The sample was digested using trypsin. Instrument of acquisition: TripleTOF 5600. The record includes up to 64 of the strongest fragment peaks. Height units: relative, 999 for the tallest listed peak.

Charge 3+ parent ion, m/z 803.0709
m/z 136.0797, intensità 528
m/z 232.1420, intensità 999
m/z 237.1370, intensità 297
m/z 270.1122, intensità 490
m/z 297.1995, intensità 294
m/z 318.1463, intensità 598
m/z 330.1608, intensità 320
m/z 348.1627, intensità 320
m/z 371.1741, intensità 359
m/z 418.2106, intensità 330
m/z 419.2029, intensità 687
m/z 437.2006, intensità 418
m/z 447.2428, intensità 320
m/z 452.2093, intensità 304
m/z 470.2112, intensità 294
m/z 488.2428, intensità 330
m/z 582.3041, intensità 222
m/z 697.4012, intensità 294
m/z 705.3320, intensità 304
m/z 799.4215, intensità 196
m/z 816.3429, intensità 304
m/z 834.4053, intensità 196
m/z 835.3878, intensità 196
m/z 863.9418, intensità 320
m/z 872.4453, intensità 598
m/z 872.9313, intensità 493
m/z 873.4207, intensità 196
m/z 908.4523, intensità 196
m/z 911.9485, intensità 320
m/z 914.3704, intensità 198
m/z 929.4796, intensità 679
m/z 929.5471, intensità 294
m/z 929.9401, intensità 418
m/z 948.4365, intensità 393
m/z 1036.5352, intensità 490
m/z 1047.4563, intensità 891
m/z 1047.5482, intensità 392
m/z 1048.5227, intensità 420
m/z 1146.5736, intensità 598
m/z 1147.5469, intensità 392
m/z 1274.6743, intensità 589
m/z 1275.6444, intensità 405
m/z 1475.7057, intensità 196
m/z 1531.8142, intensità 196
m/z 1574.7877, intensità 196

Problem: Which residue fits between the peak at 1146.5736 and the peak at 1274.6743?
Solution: Taking the difference yields 128.1007, in agreement with lysine (K), residue mass 128.0950.

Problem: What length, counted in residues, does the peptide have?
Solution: 22 amino acid residues.

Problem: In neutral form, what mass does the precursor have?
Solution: From (m/z − 1.00728) × 3 we get 2406.191 Da.

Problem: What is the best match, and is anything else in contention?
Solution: ATYTLNPDGTVKVVNETWADGR
Probability: 99%

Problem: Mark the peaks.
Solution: 136.0797 (imm(Y)), 232.1420 (y2), 270.1122 (internal PDG), 318.1463 (b3-H2O), 418.2106 (y4), 419.2029 (b4-H2O), 437.2006 (b4), 705.3320 (y6), 834.4053 (y7), 863.9418 (y16-NH3(2+)), 872.4453 (y16(2+)), 929.4796 (y17(2+)), 948.4365 (y8), 1036.5352 (y19(2+)), 1146.5736 (y10), 1274.6743 (y11), 1531.8142 (y14)

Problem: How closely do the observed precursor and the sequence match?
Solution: Computed m/z 803.0678, giving +3.9 ppm error.

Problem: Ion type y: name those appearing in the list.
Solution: y2, y4, y6, y7, y8, y10, y11, y14, y16, y17 and y19.

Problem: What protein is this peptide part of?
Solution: Temperature-induced lipocalin-1 (TIL_1, A0A8J8Y1K3, Zea mays), residues 38 to 59 (other genes whose proteins hold it: 1).